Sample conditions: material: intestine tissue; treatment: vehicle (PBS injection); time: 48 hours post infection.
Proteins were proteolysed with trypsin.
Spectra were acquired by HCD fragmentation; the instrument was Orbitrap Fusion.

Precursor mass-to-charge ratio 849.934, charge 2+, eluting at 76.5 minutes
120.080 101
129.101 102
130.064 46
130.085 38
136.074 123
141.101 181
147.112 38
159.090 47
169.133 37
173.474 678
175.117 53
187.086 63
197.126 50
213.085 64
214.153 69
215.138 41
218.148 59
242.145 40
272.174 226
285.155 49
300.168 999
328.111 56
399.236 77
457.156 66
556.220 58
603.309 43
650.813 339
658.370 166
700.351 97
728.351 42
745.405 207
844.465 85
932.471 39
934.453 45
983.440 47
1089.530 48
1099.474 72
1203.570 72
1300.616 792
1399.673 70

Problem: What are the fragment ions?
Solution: y1 at 147.112; y2 at 218.148; y6 at 658.370; y7 at 745.405; y8 at 844.465; y11 at 1203.570; y12 at 1300.616; y12^2 at 650.813; y13 at 1399.673; y13^2 at 700.351; b2 at 300.168; b3 at 399.236; y1-18 at 129.101; y1-17 at 130.085; a2 at 272.174; internal VP-28 at 169.133; internal VP at 197.126; internal PD at 213.085; internal TL at 215.138; internal PDD at 328.111; internal PDDE at 457.156; internal PDDEV at 556.220; Imm-W at 159.090

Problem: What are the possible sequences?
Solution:
  LWVPDDEVSPETLAK, 99%